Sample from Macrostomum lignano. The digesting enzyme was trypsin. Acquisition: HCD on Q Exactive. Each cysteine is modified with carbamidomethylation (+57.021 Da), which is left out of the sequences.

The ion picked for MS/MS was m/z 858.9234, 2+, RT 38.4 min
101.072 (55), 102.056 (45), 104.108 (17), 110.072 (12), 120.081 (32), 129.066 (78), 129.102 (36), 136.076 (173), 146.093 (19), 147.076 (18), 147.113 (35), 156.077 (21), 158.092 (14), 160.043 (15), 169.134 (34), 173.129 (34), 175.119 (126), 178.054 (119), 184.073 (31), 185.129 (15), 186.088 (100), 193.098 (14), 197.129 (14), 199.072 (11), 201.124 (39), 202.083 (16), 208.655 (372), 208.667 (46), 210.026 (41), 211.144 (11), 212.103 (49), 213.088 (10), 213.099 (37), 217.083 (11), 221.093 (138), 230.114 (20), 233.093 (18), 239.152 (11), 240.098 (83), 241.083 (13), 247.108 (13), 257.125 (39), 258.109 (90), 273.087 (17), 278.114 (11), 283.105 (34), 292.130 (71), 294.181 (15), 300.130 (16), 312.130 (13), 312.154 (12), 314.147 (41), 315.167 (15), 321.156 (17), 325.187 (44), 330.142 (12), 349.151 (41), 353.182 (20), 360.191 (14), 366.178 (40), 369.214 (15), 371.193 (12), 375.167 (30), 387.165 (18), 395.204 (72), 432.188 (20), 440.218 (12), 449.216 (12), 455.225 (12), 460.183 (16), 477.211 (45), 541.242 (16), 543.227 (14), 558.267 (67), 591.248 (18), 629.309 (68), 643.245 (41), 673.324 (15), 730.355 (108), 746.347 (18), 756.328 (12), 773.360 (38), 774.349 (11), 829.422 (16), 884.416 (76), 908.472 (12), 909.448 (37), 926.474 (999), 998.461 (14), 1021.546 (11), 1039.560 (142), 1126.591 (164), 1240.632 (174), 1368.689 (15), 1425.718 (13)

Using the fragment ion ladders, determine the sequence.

The 2+ precursor at m/z 858.9234 corresponds to a neutral mass of 1715.832 Da.

Beginning at water plus a proton (19.018), read the y ions from the C-terminus:
y1 175.119: +156.101 = R
y3 395.204: +220.085 = possibly G + Y (order not shown)
y4 558.267: +163.063 = Y
y5 629.309: +71.042 = A
y6 730.355: +101.046 = T
y7 829.422: +99.067 = V
y8 926.474: +97.052 = P
y9 1039.560: +113.086 = L/I
y10 1126.591: +87.031 = S
y11 1240.632: +114.041 = N
y12 1368.689: +128.057 = Q
y13 1425.718: +57.029 = G
Beyond the last y ion, up to the whole peptide (MH+): 291.12 = possibly Q + Y (order not shown)

b series | from N-terminus | start H+ (1.007):
b2 221.093: +220.086 = possibly G + Y (order not shown)
b3 292.130: +71.037 = A
b4 349.151: +57.021 = G
b5 477.211: +128.060 = Q
b6 591.248: +114.037 = N

Result: [220.086 Da]AGQNSLPVTAY[220.085 Da]R, incomplete where a mass is shown. Leu and Ile weigh the same, so both are written L.

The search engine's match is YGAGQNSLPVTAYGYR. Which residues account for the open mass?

YG weighs 220.085, for the gap of 220.086.
GY weighs 220.085, for the gap of 220.085.
Peptide mass: 1715.827 Da (calculated).

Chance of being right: 99%
Explained peaks: Imm-Q = 101.072, int(GA) = 129.066, Imm-Y = 136.076, y1-NH3 = 158.092, int(PV-CO) = 169.134, int(SL-CO) = 173.129, y1 = 175.119, int(NS-H2O) = 184.073, int(GQ) = 186.088, a2 = 193.098, int(PV) = 197.129, int(SL) = 201.124, int(NS) = 202.083, int(LP) = 211.144, b2 = 221.093, int(AGQ) = 257.125, b3 = 292.130, int(GQN) = 300.130, int(QNS-H2O) = 312.130, int(GAGQ) = 314.147, int(NSL) = 315.167, y2-NH3 = 321.156, int(QNS) = 330.142, b4 = 349.151, int(PVTA) = 369.214, int(GQNS) = 387.165, y3 = 395.204, a5 = 449.216, y8-NH3^2+ = 455.225, b5-NH3 = 460.183, b5 = 477.211, y4-NH3 = 541.242, y4 = 558.267, b6 = 591.248, y5 = 629.309, y6 = 730.355, b8-H2O = 773.360, b8-NH3 = 774.349, y7 = 829.422, y8-H2O = 908.472, y8-NH3 = 909.448, y8 = 926.474, y9-H2O = 1021.546, y9 = 1039.560, y10 = 1126.591, y11 = 1240.632, y12 = 1368.689, y13 = 1425.718